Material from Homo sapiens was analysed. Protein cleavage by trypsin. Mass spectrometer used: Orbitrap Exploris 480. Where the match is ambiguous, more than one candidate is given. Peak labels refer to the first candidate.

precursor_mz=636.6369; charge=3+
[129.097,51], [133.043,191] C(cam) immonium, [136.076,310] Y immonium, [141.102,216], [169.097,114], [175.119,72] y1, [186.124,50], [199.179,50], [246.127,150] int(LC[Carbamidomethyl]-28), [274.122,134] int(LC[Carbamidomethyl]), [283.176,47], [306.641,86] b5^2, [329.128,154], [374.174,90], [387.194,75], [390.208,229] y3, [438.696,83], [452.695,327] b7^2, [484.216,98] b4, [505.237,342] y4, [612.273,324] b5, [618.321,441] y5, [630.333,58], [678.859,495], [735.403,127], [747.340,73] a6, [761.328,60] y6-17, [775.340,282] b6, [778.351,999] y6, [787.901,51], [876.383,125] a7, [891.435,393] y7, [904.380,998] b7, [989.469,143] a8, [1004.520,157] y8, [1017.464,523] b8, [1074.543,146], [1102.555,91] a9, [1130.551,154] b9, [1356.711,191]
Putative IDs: {"[Delta:H(2)C(2)]-ADRDQYELLC[Carbamidomethyl]LDNTR": "medium"}
Precursor neutral mass: 1906.889 Da